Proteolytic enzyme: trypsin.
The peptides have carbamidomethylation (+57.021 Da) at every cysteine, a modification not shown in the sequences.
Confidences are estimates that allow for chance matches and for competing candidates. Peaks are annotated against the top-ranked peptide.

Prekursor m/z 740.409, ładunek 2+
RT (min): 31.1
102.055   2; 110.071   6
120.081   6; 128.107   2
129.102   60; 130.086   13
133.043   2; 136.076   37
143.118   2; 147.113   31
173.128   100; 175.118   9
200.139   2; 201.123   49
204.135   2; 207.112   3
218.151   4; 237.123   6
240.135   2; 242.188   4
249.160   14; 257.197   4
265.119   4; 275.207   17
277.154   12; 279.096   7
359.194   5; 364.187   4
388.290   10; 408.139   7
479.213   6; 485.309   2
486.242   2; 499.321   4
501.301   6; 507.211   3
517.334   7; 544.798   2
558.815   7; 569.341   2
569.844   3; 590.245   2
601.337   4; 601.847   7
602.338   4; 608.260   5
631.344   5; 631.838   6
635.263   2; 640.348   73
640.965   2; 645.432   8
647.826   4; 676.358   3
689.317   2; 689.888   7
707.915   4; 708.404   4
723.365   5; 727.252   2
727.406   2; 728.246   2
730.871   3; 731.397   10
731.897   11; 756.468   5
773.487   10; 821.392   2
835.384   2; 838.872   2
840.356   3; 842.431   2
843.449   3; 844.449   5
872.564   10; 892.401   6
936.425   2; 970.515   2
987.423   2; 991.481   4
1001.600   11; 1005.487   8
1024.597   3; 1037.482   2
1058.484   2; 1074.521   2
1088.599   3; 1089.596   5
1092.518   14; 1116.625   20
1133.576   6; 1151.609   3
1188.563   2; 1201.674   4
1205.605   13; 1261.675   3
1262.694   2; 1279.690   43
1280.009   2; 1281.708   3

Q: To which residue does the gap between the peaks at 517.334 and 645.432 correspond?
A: The gap amounts to 128.098; the matching residue is lysine (K) at residue mass 128.095.

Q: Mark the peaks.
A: 147.11 = y1 +K | 275.21 = y2 +K | 388.29 = y3 +I | 517.33 = y4 +E | 645.43 = y5 +K | 773.49 = y6 +Q | 872.56 = y7 +V | 1001.60 = y8 +E | 501.30 = y8^2+ | 1116.63 = y9 +D | 558.82 = y9^2+ | 1279.69 = y10 +Y | 640.35 = y10^2+ | 689.89 = y11^2+ +V | 201.12 = b2 +TV | 364.19 = b3 +Y | 479.21 = b4 +D | 608.26 = b5 +E | 835.38 = b7 +VQ | 1092.52 = b9 +KE | 1205.61 = b10 +I | 129.10 = y1-H2O | 130.09 = y1-NH3 | 257.20 = y2-H2O | 499.32 = y4-H2O | 756.47 = y6-NH3 | 1261.68 = y10-H2O | 631.34 = y10-H2O^2+ | 631.84 = y10-NH3^2+ | 590.25 = b5-H2O | 689.32 = b6-H2O | 1074.52 = b9-H2O | 173.13 = a2 | 731.40 = p-H2O^2+ | 731.90 = p-NH3^2+ | 242.19 = internal-IK | 279.10 = internal-YD | 408.14 = internal-YDE | 507.21 = internal-VYDE | 102.06 = imm E | 136.08 = imm Y

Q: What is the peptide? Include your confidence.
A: TVYDEVQKEIKK
Match probability: 0.99

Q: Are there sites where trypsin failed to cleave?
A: The count is 2, after K8 and K11.

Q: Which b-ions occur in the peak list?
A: b2, b3, b4, b5, b7, b9 and b10.

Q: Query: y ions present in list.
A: y1, y2, y3, y4, y5, y6, y7, y8, y9, y10 and y11.

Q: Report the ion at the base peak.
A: That peak, m/z 173.128, is a2: the first 2 residues (TV), charge 1+, minus CO.